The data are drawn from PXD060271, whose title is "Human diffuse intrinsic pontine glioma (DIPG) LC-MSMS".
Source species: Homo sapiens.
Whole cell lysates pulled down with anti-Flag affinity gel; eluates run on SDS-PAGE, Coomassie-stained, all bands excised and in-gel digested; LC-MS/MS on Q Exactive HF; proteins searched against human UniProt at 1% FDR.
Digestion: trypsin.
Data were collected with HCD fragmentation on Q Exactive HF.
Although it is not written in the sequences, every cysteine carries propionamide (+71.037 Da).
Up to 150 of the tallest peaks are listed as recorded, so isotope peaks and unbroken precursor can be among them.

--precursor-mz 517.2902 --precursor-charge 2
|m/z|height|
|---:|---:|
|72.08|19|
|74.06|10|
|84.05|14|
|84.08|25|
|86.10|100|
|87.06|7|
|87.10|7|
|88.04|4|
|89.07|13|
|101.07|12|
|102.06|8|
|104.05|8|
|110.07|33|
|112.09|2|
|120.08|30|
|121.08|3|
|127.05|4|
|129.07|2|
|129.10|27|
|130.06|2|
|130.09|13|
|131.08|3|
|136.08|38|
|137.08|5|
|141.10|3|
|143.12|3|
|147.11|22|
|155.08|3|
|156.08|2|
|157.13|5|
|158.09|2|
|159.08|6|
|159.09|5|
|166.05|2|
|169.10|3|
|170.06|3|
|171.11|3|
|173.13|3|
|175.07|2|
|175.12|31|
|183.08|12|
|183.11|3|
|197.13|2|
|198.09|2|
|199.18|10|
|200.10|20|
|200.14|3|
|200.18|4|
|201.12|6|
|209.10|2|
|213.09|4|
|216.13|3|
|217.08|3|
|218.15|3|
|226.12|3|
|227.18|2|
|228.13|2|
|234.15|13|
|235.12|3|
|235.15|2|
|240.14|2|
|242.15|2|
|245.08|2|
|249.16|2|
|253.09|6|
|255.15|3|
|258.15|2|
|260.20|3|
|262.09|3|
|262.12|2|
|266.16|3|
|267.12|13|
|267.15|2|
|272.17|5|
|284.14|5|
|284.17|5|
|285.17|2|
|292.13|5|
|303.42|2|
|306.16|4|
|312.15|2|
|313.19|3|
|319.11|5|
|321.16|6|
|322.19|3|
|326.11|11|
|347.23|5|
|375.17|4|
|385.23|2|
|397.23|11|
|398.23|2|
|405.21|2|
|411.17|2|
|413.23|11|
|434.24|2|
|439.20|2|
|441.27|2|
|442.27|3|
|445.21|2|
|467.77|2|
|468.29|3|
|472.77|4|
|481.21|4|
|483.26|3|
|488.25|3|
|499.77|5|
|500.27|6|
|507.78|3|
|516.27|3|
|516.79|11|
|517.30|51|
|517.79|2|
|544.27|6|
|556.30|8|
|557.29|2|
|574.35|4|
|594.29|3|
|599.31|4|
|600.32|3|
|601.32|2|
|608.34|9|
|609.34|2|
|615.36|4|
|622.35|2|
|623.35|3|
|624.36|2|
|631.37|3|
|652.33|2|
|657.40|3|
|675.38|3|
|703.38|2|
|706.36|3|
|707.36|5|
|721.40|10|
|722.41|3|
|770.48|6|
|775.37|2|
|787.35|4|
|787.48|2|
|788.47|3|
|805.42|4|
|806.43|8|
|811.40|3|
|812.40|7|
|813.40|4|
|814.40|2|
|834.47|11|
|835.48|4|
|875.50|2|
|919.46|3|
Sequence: TGSLQLICK (confident, 99%)
Molecular formula: C44H80N12O14S
Monoisotopic mass: 1032.5638 Da
Matched intensity: 26%
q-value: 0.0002
Protein match: E3 ubiquitin-protein ligase ZFP91 (ZFP91, Q96JP5)
Protein positions: 175-183
Species: Homo sapiens
Residues the ladder does not order: T1-G2, Q5-L6
What each peak is:
  147.11 y1 +K
  321.16 y2 +C
  434.24 y3 +I
  675.38 y5 +QL
  788.47 y6 +L
  875.50 y7 +S
  159.08 b2 +TG
  129.10 y1-H2O
  130.09 y1-NH3
  74.06 a1
  131.08 a2
  240.14 internal GSL-H2O
  258.15 internal GSL
  442.27 internal SLQL
  84.05 imm(Q-NH3)
  84.08 imm(K-NH3)
  86.10 imm(L/I)
  101.07 imm(Q)
  87.10 imm(L/I) isotope